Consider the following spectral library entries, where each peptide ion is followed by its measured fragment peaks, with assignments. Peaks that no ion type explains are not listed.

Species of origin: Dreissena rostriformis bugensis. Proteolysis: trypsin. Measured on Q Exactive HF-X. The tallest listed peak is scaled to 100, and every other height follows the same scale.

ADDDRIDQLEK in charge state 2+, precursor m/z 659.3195
101.071 14 imm Q
102.055 17 imm E
129.102 100 y1-H2O
130.087 56 y1-NH3
147.113 94 y1
159.077 10 a2
187.072 15 b2
243.134 9 LE internal
258.145 51 y2-H2O
276.155 42 y2
302.098 8 b3
389.240 15 y3
451.259 16 y7²⁺
465.205 15 b8²⁺
499.294 8 y4-H2O
500.261 14 y8-NH3²⁺
508.773 36 y8²⁺
517.297 8 y4
566.284 28 y9²⁺
573.231 12 b5
615.278 16 y10-NH3²⁺
650.319 15 precursor-H2O²⁺
650.812 14 precursor-NH3²⁺
801.337 82 b7
929.396 95 b8
1014.483 31 a9
1042.480 40 b9
1143.528 27 a10
1171.521 47 b10
Confidence: secure

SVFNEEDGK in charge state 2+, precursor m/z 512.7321
102.055 7 imm E
120.081 71 imm F
129.102 57 y1-H2O
130.086 18 y1-NH3
147.113 27 y1
159.113 100 a2
186.124 6 y2-H2O
187.108 21 b2
204.134 17 y2
244.092 5 NE internal
262.118 9 FN internal
319.161 15 y3
430.191 7 y4-H2O
448.202 10 y4
559.231 7 y5-H2O
577.246 13 y5
674.261 7 y6-NH3
691.287 18 y6
838.356 41 y7
Confidence: secure